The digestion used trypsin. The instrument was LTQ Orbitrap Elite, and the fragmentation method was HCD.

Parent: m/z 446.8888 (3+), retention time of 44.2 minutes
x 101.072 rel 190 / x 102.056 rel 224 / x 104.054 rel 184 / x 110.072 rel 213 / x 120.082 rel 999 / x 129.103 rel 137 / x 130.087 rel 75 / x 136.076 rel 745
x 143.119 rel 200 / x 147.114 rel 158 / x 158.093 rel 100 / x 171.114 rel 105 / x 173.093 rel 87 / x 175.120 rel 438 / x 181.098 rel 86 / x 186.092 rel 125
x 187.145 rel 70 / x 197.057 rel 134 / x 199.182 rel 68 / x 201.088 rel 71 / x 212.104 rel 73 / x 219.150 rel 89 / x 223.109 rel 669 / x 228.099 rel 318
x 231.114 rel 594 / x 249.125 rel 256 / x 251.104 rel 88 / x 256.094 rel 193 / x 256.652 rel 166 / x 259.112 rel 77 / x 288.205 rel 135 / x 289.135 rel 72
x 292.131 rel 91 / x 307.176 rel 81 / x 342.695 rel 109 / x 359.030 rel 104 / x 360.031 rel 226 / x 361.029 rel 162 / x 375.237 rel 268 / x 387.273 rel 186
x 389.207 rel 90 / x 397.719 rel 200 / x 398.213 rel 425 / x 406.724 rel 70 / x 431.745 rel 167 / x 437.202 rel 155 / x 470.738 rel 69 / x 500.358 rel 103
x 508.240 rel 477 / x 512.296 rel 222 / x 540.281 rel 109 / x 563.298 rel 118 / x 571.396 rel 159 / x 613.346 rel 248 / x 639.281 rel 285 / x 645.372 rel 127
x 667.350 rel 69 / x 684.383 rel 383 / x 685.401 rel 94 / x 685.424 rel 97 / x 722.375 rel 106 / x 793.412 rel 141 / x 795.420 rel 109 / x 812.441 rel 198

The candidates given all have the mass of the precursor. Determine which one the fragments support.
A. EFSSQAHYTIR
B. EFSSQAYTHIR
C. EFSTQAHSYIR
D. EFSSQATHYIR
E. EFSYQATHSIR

EFSYQATHSIR, choice E.

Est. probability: 0.99
Peak identities: 101.072 (imm Q); 102.056 (a1); 110.072 (imm H); 120.082 (imm F); 136.076 (imm Y); 158.093 (y1-17); 173.093 (int AT); 175.120 (y1); 223.109 (int SY-28); 249.125 (a2); 251.104 (int SY); 256.652 (y4^2); 259.112 (b2-18); 288.205 (y2); 292.131 (int YQ); 307.176 (y5^2); 342.695 (y6^2); 375.237 (y3); 397.719 (y7-18^2); 398.213 (y7-17^2); 406.724 (y7^2); 512.296 (y4); 613.346 (y5); 667.350 (y6-17); 684.383 (y6); 795.420 (y7-17); 812.441 (y7)